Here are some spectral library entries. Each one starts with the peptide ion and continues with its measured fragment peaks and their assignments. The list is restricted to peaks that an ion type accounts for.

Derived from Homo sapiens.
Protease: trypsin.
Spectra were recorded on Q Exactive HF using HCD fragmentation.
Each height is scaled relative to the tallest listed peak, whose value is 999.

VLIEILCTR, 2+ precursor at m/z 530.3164
158.092 58 y1-NH3
175.119 248 y1
185.165 981 a2
199.181 144 int LI-CO
213.160 742 b2
215.139 163 int IE-CO
227.176 103 int LI
243.134 286 int IE
258.159 34 y2-H2O
276.167 34 y2
326.244 57 b3
356.218 134 int LIE
362.149 42 y3-NH3
379.175 114 y3
455.285 57 b4
492.260 318 y4
605.344 592 y5
716.374 56 y6-H2O
734.386 849 y6
847.470 999 y7
960.552 94 y8
ID confidence: confident, 99%

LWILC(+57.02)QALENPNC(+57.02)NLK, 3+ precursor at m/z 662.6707
129.102 489 y1-H2O
130.086 246 y1-NH3
147.113 430 y1
159.092 999 immonium W
260.197 80 y2
272.175 191 a2
300.171 105 b2
373.187 287 y6(2+)
534.270 77 y4
599.256 75 int PNC(+57.02)NL
648.312 84 y5
745.366 786 y6
859.408 297 y7
971.428 69 y8-NH3
988.448 193 y8
1101.533 82 y9
ID confidence: confident, 99%

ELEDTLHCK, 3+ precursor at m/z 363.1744
129.102 999 y1-H2O
130.086 174 y1-NH3
147.113 235 y1
194.093 81 y3(2+)
215.139 370 a2
225.123 214 b2-H2O
233.095 49 y2-NH3
250.122 340 y2
301.160 175 y5(2+)
352.198 110 int TLH
358.673 103 y6(2+)
369.171 98 y3-H2O
387.181 549 y3
414.189 415 y7-H2O(2+)
467.224 56 int DTLH
500.265 235 y4
601.312 148 y5
716.339 82 y6
ID confidence: confident, 99%